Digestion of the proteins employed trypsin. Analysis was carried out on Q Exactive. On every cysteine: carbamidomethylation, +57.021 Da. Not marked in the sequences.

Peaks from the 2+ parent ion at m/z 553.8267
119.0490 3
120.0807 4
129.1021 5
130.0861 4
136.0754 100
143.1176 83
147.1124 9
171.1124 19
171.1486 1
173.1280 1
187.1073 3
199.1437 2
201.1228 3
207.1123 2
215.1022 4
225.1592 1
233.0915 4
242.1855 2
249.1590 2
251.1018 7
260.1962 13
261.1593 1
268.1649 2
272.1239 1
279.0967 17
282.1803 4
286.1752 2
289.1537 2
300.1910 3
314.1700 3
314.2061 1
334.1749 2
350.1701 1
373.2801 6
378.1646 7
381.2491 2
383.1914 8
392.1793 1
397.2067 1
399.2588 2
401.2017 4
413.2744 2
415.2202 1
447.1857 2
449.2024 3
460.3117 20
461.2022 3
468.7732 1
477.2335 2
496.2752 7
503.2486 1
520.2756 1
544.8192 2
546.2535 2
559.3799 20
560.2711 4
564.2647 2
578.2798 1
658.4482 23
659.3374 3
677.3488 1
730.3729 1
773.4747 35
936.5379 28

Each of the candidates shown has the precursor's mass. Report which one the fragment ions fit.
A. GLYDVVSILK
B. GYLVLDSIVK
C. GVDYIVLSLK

Chosen: A (GLYDVVSILK). Per candidate, the matched b and y ions number 12 for A, 3 for B and 5 for C.

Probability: 0.99
Marked peaks:
147.1124	y1 +K
260.1962	y2 +L
373.2801	y3 +I
460.3117	y4 +S
559.3799	y5 +V
658.4482	y6 +V
773.4747	y7 +D
936.5379	y8 +Y
468.7732	y8(2+)
171.1124	b2 +GL
334.1749	b3 +Y
449.2024	b4 +D
129.1021	y1-H2O
130.0861	y1-NH3
242.1855	y2-H2O
143.1176	a2
544.8192	precursor-H2O(2+)
171.1486	internal VV-CO
173.1280	internal SI-CO
187.1073	internal VS
199.1437	internal VV
201.1228	internal SI
215.1022	internal DV
251.1018	internal YD-CO
268.1649	internal VVS-H2O
279.0967	internal YD
282.1803	internal VSI-H2O
286.1752	internal VVS
300.1910	internal VSI
314.1700	internal DVV
314.2061	internal SIL
378.1646	internal YDV
392.1793	internal LYD
399.2588	internal VVSI
401.2017	internal DVVS
413.2744	internal VSIL
477.2335	internal YDVV
136.0754	immonium Y